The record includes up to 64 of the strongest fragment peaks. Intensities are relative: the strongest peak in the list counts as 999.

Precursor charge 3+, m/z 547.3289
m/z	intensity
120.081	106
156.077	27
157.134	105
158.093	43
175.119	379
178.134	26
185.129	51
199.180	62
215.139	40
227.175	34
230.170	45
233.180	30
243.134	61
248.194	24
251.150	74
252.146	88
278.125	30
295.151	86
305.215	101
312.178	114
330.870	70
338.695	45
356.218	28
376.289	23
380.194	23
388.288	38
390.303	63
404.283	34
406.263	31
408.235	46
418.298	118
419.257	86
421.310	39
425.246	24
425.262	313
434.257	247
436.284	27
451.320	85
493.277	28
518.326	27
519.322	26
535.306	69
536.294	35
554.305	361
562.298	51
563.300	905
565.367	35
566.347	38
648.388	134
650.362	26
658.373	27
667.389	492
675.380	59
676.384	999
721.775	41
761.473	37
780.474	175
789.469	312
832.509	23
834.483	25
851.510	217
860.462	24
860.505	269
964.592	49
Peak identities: 175.119: y1 | 312.178: y2 | 425.262: y3 | 554.305: y4 | 667.389: y5 | 780.474: y6 | 851.510: y7 | 964.592: y8 | 434.257: b1 | 563.300: b2 | 676.384: b3 | 789.469: b4 | 860.505: b5 | 158.093: y1-NH3 | 295.151: y2-NH3 | 408.235: y3-NH3 | 536.294: y4-H2O | 650.362: y5-NH3 | 834.483: y7-NH3 | 658.373: b3-H2O | 406.263: a1 | 535.306: a2 | 648.388: a3 | 761.473: a4 | 832.509: a5 | 157.134: internal LA-CO | 185.129: internal LA | 199.180: internal LL-CO | 215.139: internal EL-CO | 227.175: internal LL | 243.134: internal EL | 251.150: internal LH | 356.218: internal ELL | 380.194: internal ELH | 493.277: internal LELH | 305.215: tag ion
What it could be:
- [TMTpro]-EELLAILELHR [99%]
Chemical formula: C68[13C]7H127N17[15N]2O21; Precursor mass error: +1.2 ppm; Explained intensity: 82%; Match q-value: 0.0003; Precursor neutral mass: 1638.965 Da; Stretches of unproven order: none

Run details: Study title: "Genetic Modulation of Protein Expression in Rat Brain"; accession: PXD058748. Material from Rattus norvegicus was analysed. Sample conditions: material: whole brain. Digestion enzyme: trypsin. Instrument and fragmentation method: Orbitrap Fusion, HCD.